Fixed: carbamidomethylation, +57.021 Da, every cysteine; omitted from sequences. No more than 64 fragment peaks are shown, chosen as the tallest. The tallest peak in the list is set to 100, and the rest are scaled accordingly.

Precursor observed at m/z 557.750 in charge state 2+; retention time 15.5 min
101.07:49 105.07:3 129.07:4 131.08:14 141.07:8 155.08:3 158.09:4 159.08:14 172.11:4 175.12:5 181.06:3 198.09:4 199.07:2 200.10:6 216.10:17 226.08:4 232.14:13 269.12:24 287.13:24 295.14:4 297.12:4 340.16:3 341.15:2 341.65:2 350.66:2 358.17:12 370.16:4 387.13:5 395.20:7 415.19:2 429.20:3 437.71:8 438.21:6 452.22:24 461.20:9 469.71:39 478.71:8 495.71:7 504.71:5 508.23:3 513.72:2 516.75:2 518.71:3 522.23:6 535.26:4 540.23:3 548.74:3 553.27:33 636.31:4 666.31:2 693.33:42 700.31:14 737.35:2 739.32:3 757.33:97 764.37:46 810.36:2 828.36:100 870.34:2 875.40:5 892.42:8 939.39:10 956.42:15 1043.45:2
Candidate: ASQAGM(+15.99)TGYGR
Certainty: high, 99%
Competing matches: none
PTMs: oxidation on M6 | Elemental formula: C44H71N15O17S | Monoisotopic mass: 1113.4873 Da | Intensity explained: 89% | Backbone bonds with an ion: 10 of 10
Fragment ions:
175.12	y1
232.14	y2
395.20	y3
452.22	y4
553.27	y5
700.31	y6
350.66	y6(2+)
757.33	y7
828.36	y8
956.42	y9
478.71	y9(2+)
1043.45	y10
522.23	y10(2+)
159.08	b2
287.13	b3
358.17	b4
415.19	b5
158.09	y1-NH3
535.26	y5-H2O
636.31	y6-CH4SO
341.65	y6-H2O(2+)
693.33	y7-CH4SO
739.32	y7-H2O
370.16	y7-H2O(2+)
764.37	y8-CH4SO
892.42	y9-CH4SO
939.39	y9-NH3
469.71	y9-H2O(2+)
513.72	y10-NH3(2+)
141.07	b2-H2O
269.12	b3-H2O
340.16	b4-H2O
341.15	b4-NH3
131.08	a2
548.74	precursor-H2O(2+)
129.07	internal AG
172.11	internal QA-CO
198.09	internal SQ-H2O
200.10	internal QA
216.10	internal SQ
101.07	imm Q

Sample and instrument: The sample analysed here came from Homo sapiens. The study builds a mass spectrometry based draft of the human proteome from many human tissues, body fluids and cell lines, with the aim of detecting as many proteins as possible, including 'missing proteins'. These runs appear to be the adopted collection in which each sample was split into about 24 fractions, each measured separately. The fragmentation method was HCD.